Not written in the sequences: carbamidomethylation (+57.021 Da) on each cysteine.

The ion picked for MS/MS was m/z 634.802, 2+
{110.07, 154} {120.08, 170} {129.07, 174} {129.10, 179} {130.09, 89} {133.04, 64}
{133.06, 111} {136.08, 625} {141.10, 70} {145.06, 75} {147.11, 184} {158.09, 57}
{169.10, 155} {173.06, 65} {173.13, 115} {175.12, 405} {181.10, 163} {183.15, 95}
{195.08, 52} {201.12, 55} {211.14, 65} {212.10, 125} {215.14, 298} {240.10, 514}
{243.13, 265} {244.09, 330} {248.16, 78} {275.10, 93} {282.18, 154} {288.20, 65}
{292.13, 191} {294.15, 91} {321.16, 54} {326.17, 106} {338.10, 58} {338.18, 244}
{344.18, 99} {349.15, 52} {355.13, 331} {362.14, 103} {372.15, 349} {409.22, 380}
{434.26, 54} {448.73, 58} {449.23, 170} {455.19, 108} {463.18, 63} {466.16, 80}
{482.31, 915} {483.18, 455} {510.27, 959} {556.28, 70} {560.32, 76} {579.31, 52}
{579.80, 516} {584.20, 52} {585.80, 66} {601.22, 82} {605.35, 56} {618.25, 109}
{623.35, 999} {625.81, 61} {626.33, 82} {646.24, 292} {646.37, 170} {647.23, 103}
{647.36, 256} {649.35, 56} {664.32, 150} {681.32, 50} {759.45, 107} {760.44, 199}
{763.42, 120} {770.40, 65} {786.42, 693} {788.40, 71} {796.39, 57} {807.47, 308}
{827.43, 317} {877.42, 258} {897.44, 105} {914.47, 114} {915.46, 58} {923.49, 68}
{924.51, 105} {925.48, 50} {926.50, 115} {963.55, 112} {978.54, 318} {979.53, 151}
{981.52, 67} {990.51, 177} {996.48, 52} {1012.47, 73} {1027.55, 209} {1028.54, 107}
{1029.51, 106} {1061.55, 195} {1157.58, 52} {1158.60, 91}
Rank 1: (pyro)-QQDQYLTAYR
P(correct): 0.99
Also possible: n/a
Modifications: cyclisation to pyroglutamate on the N-terminus; Molecular formula: C56H81N15O19; Monoisotopic mass: 1267.5833 Da; Intensity explained: 40%; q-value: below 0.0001; Protein's organism: Scophthalmus maximus; Measured neutral mass: 1267.589 Da; Order not shown by the fragments: Q1-Q2
Labelled peaks:
ion	m/z
y1	175.12
y2	338.18
y3	409.22
y4	510.27
y5	623.35
y6	786.42
y7	914.47
y8	1029.51
b2	240.10
b3	355.13
b4	483.18
y1-NH3	158.09
y2-NH3	321.16
y5-H2O	605.35
y7-NH3	897.44
y7-H2O 2+	448.73
y7-NH3 2+	449.23
y8-NH3	1012.47
b3-NH3	338.10
b4-NH3	466.16
a2	212.10
a4	455.19
internal QDQ	372.15
imm(Y)	136.08
Probable second peptide in the scan: IETVGTLYVM(ox)K (2+, m/z 635.34): y1 147.11, b2 243.13, y2 294.15, b3 344.18, y4 556.28, y7 827.43, y8 926.50, y9 1027.55

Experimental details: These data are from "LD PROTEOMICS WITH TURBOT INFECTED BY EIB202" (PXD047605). The sample material stems from Scophthalmus maximus. Sample conditions: material: liver lipid droplets; time: 48 hours post-injection; treatment: PBS injection (control). The sample was digested using trypsin. The instrument in this experiment was Q Exactive HF; ions were fragmented by HCD.